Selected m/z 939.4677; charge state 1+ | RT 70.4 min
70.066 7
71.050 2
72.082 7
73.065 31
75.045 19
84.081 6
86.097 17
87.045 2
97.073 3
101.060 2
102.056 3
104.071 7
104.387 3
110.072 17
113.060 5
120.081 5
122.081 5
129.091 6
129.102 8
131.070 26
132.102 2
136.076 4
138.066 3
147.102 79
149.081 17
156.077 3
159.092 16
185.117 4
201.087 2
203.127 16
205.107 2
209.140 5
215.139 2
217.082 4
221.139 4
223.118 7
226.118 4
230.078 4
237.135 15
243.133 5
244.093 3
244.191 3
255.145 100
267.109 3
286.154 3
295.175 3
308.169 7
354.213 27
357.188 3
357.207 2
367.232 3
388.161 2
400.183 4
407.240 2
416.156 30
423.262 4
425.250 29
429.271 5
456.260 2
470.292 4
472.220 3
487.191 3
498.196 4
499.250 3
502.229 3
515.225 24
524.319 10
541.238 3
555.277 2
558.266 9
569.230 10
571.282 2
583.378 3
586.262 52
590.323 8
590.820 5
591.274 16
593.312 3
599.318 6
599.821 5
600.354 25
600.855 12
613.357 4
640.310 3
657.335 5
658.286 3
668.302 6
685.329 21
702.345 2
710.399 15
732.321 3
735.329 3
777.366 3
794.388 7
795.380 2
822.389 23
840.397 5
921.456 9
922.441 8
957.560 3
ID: NDWVAVHV
Reliability: confident, 99%
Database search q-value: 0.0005 | Stretches of unproven order: N1-D2
Fragment assignments: 72.082 immonium V, 110.072 immonium H, 159.092 immonium W, 230.078 b2, 237.135 y2-H2O, 255.145 y2, 286.154 internal WV, 308.169 internal AVH, 354.213 y3, 388.161 a3, 407.240 y4-H2O, 416.156 b3, 425.250 y4, 456.260 internal WVAV, 472.220 internal DWVA, 498.196 b4-NH3, 515.225 b4, 524.319 y5, 558.266 a5, 569.230 b5-NH3, 586.262 b5, 657.335 a6, 668.302 b6-NH3, 685.329 b6, 710.399 y6, 794.388 a7, 822.389 b7, 921.456 prec-H2O, 922.441 prec-NH3

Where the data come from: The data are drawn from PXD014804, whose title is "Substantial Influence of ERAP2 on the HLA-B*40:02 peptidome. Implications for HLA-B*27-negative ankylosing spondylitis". The sample was taken from Homo sapiens. Sample conditions: strain: HMy2.C1R transfected with HLA-B*40:02; material: B lymphoblastoid cells; extract: HLA class I-bound peptides (W6/32 immunoaffinity, acid elution). The peptides were measured without protease digestion. The peptide ions were fragmented by HCD; the mass spectrometer was Q Exactive.